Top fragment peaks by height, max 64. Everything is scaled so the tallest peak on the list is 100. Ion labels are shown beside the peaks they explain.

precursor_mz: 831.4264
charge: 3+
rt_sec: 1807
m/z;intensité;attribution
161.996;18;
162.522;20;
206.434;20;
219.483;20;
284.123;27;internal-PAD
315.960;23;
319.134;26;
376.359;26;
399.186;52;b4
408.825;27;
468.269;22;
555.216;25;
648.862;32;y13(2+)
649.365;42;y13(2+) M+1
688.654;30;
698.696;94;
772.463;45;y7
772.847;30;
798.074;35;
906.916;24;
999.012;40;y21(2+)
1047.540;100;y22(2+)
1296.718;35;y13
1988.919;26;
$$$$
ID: TPEAPPASASSEAPADLGAPAKTSLR (uncertain)
Measured neutral mass: 2491.257 Da

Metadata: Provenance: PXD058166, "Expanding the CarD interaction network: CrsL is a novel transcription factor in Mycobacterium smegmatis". Material from Mycolicibacterium smegmatis was analysed. Conditions of this sample: material: cells; genotype: CarD-FLAG; treatment: anhydrotetracycline induction; dose: 1 ng/mL anhydrotetracycline; time: stationary phase (24 h); medium: Middlebrook 7H9 with 0.2% glycerol and 0.05% Tween 80; extract: anti-FLAG immunoprecipitation eluate. The proteins were cleaved with trypsin. Instrument used: Orbitrap Fusion Lumos. Fragmentation used: HCD.